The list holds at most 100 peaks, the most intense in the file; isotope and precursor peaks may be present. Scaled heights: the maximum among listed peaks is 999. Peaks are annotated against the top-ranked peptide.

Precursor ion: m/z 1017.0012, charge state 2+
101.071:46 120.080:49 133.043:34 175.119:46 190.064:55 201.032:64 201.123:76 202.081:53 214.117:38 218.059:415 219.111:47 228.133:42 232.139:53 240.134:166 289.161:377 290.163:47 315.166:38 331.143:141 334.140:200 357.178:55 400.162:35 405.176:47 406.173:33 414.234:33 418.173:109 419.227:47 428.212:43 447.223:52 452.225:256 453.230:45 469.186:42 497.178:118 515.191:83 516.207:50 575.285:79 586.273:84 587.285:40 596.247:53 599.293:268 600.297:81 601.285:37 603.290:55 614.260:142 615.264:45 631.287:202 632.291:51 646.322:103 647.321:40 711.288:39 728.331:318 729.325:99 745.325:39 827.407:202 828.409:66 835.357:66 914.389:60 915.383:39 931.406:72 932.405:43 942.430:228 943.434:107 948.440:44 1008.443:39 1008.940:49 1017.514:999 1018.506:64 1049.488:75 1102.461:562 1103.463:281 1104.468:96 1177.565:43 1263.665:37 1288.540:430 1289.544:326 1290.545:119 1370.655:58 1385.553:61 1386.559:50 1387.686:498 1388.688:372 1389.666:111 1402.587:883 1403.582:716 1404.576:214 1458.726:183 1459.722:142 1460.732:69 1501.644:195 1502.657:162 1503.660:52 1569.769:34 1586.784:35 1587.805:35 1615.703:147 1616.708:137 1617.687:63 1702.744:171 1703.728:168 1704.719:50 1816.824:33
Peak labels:
- 101.071: Q immonium
- 120.080: F immonium
- 133.043: C(cam) immonium
- 219.111: b2
- 334.140: b3
- 419.227: a4
- 447.223: b4
- 575.285: b5
- 646.322: b6
- 647.321: b6 isotope
- 835.357: y7
- 931.406: y8-NH3
- 932.405: y8-NH3 isotope
- 948.440: y8
- 1049.488: y9
- 1177.565: y10
- 1370.655: y12-NH3
- 1387.686: y12
- 1388.688: y12 isotope
- 1458.726: y13
- 1459.722: y13 isotope
- 1460.732: y13 2nd isotope
- 1569.769: y14-NH3
- 1586.784: y14
Ranked matches:
1) FADLQAPLQTLC[Carbamidomethyl]EENGVK	99%
PTMs: carbamidomethylation on C12; Precursor mass error: -2.8 ppm; Explained intensity: 18%; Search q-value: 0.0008
Another precursor seems to contribute: GC[Carbamidomethyl]LSNVNWC[Carbamidomethyl]DVEFYGGR (2+), giving y1 175.119, b2 218.059, y2 232.139, y3 289.161, b3 331.143, b4 418.173, y4 452.225, y5 599.293, b6 631.287, y6 728.331, b7 745.325, y7 827.407, y8 942.430, y9 1102.461, y10 1288.540, y11 1402.587, y12 1501.644, y13 1615.703

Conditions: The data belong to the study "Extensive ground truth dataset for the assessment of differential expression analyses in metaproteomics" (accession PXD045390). Digested with trypsin. Acquisition: HCD on Orbitrap Exploris 480.